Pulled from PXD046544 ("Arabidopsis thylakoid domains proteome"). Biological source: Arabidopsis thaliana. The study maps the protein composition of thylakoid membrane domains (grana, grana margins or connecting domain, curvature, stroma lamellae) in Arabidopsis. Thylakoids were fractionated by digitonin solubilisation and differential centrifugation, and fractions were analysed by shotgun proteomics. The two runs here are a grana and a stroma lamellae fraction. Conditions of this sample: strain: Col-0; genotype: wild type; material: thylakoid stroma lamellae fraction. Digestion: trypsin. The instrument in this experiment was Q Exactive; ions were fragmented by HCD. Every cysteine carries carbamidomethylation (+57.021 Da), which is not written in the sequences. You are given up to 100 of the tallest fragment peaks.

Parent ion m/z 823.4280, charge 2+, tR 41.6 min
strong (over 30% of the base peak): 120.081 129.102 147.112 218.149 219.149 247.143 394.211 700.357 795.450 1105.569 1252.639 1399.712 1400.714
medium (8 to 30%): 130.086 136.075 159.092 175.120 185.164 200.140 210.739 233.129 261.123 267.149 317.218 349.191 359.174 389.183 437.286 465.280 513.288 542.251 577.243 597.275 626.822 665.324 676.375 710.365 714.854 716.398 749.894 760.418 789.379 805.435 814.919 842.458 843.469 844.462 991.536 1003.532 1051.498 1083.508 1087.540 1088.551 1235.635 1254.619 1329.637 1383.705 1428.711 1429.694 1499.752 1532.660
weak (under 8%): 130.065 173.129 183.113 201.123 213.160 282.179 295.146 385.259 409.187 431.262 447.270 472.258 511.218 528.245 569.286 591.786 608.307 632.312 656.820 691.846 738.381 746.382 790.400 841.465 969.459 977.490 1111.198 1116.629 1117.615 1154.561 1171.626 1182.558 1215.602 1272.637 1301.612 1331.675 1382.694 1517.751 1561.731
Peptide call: FVFFNFQRENVAK (confident)
Molecular formula: C79H112N20O19; Mass error: +0.1 ppm; Bond coverage: 11 of 12; Order not shown by the fragments: R8-E9
Fragment ions: 147.112 y(1); 218.149 y(2); 317.218 y(3); 431.262 y(4); 716.398 y(6); 844.462 y(7); 991.536 y(8); 1105.569 y(9); 1252.639 y(10); 626.822 y(10)++; 1399.712 y(11); 700.357 y(11)++; 749.894 y(12)++; 247.143 b(2); 394.211 b(3); 1215.602 b(9); 608.307 b(9)++; 1329.637 b(10); 665.324 b(10)++; 1428.711 b(11); 714.854 b(11)++; 1499.752 b(12); 129.102 y(1)-H2O; 130.086 y(1)-NH3; 200.140 y(2)-H2O; 201.123 y(2)-NH3; 1088.551 y(9)-NH3; 1235.635 y(10)-NH3; 1382.694 y(11)-NH3; 691.846 y(11)-NH3++; 656.820 b(10)-NH3++; 219.149 a(2); 1400.714 a(11); 814.919 prec-NH3++; 267.149 int FF-CO; 295.146 int FF; 409.187 int FFN; 120.081 imm. F; 1383.705 y(11)-NH3 iso1